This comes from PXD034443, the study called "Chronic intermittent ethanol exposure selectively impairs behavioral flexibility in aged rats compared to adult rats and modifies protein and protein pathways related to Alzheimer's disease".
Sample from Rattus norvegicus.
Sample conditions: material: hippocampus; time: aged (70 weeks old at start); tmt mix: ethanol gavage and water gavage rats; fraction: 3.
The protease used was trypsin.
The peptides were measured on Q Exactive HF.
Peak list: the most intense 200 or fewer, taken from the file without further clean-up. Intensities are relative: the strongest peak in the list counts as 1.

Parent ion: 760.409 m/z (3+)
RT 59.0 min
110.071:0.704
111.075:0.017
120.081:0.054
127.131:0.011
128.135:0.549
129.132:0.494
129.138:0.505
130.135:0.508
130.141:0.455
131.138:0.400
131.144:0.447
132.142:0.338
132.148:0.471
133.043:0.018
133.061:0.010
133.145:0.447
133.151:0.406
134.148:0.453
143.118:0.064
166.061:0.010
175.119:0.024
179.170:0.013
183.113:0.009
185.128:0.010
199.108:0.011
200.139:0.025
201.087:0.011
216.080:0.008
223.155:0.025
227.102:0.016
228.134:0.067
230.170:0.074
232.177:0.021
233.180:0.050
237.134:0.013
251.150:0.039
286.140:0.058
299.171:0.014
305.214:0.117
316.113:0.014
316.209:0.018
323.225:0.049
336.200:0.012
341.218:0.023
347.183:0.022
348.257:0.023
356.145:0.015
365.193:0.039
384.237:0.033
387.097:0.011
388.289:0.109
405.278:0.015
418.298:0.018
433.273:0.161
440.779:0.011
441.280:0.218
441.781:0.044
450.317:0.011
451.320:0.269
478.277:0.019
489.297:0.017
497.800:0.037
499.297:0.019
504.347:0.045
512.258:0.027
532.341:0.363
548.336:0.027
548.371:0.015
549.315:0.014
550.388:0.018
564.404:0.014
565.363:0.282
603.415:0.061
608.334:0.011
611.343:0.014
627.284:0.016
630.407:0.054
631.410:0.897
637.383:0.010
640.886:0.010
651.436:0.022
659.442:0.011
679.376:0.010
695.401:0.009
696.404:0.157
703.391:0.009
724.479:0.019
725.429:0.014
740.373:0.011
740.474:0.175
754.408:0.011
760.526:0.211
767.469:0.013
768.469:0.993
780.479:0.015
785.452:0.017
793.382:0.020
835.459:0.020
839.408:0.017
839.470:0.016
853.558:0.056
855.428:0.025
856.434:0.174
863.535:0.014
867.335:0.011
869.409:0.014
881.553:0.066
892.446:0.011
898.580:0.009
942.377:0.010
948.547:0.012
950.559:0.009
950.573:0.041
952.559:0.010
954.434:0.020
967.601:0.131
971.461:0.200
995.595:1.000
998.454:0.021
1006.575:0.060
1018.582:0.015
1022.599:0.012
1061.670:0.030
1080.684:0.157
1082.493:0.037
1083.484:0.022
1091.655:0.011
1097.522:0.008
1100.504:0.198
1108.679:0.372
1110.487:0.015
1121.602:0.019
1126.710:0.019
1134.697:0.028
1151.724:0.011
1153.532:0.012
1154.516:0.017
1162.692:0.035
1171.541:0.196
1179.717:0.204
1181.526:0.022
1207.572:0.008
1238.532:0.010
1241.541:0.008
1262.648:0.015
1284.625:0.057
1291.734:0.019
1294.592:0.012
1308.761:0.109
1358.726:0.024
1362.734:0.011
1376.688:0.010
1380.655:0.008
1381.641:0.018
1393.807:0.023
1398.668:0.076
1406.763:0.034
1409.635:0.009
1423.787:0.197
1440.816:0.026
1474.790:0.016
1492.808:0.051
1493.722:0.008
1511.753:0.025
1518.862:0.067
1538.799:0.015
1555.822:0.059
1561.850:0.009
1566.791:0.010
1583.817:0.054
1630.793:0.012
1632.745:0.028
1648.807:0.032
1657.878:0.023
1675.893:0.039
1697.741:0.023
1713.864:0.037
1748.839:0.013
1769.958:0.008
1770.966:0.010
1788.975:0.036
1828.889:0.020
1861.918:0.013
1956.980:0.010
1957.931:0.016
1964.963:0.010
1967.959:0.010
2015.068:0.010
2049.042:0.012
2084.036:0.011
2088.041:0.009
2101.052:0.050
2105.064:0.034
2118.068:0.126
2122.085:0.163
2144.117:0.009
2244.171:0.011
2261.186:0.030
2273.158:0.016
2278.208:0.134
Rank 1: (+304.21)-QVVHLNLAEDC(+57.02)MNK(+304.21)
Estimated confidence: 99%
Elemental formula: C85[13C]14H165N23[15N]4O29S2 | Bond coverage: 13 of 13 | From protein: Syntaxin binding protein 3 (Stxbp3, Q99PV2) | Observed mass: 2278.205 Da | Order taken from the database: none
Ions assigned: b6 995.60, b4 768.47, b3 631.41, imm. H 110.07, reporter 128.14, reporter 130.14, reporter 129.14, reporter 129.13, reporter 132.15, reporter 130.14, reporter 134.15, reporter 133.15, reporter 131.14, reporter 133.15, reporter 131.14, b7 1108.68, b2 532.34, reporter 132.14, y2 565.36, y1 451.32, b5++ 441.28, b8 1179.72, y5 971.46, y6 1100.50, b10 1423.79, y7 1171.54, a4 740.47, y4 856.43, b1 433.27, y3 696.40, a7 1080.68, a6 967.60, cleaved tag 305.21, b9 1308.76, y9 1398.67, LN internal 228.13, b5 881.55, a3 603.42, a11 1555.82, y8 1284.63, a5 853.56, b11 1583.82, a2 504.35, b5++ isotope 441.78, HLN internal 365.19, HL internal 251.15, y6-H2O 1082.49, b8-NH3 1162.69, b10-NH3 1406.76, y11 1648.81, y2-NH3 548.34, LN-CO internal 200.14, HL-CO internal 223.16, y10 1511.75, LNL internal 341.22, y5-NH3 954.43, b13 1828.89, HLNL internal 478.28, b9-NH3 1291.73, y9-NH3 1381.64, imm. C(cam) 133.04, b6-H2O++ 489.30, y4-NH3 839.41, y7-NH3 1154.52, imm. H isotope 111.08, a1 405.28, AED internal 316.11, NLA internal 299.17, b5-H2O 863.54, VH internal 237.13, VVH internal 336.20, y11-H2O 1630.79, y7-H2O 1153.53, b7-NH3 1091.66, a8 1151.72, prec-H2O+++ 754.41, reporter 127.13, AE internal 201.09, b11-NH3 1566.79, y3-NH3 679.38, LA internal 185.13, b10-H2O++ 703.39, y9-H2O 1380.66